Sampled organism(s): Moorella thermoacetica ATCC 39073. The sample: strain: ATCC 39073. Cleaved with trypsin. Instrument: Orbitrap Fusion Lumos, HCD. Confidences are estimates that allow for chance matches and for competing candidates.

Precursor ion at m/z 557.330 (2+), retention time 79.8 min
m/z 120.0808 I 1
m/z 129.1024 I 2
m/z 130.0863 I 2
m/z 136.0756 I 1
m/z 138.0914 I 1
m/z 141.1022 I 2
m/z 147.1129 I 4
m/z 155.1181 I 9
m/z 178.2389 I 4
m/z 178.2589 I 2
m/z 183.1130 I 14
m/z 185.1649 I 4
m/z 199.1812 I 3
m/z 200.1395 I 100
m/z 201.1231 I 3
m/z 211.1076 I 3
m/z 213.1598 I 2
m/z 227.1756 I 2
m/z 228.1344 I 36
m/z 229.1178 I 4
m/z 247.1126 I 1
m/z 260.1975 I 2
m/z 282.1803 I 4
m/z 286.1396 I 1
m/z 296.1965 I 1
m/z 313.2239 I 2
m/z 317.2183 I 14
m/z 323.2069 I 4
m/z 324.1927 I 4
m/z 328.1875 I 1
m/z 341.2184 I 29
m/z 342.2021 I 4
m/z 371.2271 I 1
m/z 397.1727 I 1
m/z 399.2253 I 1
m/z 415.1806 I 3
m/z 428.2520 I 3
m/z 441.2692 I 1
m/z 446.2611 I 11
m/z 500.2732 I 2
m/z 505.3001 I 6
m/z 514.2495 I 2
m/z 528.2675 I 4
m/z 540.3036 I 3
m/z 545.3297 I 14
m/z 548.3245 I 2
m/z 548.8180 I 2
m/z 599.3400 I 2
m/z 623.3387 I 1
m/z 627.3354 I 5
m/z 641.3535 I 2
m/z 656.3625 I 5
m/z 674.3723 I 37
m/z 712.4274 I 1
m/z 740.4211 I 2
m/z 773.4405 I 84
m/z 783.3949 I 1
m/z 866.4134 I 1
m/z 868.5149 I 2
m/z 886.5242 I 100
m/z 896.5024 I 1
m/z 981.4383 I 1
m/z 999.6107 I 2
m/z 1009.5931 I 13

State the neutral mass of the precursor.
(m/z − 1.00728) × 2 = 1112.645 Da.

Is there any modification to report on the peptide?
No modifications to list.

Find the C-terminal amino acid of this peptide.
That is lysine (K).

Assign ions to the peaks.
147.1129 is y1, 260.1975 is y2, 317.2183 is y3, 446.2611 is y4, 545.3297 is y5, 674.3723 is y6, 773.4405 is y7, 886.5242 is y8, 999.6107 is y9, 228.1344 is b2, 341.2184 is b3, 129.1024 is y1-H2O, 130.0863 is y1-NH3, 428.2520 is y4-H2O, 656.3625 is y6-H2O, 868.5149 is y8-H2O, 211.1076 is b2-NH3, 323.2069 is b3-H2O, 324.1927 is b3-NH3, 200.1395 is a2, 313.2239 is a3, 548.3245 is precursor-H2O²⁺, 548.8180 is precursor-NH3²⁺, 185.1649 is internal LV-CO, 199.1812 is internal LL-CO, 201.1231 is internal VE-CO, 213.1598 is internal LV, 227.1756 is internal LL, 229.1178 is internal VE, 286.1396 is internal VEG, 328.1875 is internal VEV, 342.2021 is internal LVE, 399.2253 is internal VEGL, 415.1806 is internal EVEG, 441.2692 is internal LVEV

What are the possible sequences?
NLLVEVEGLK [secure, 99%]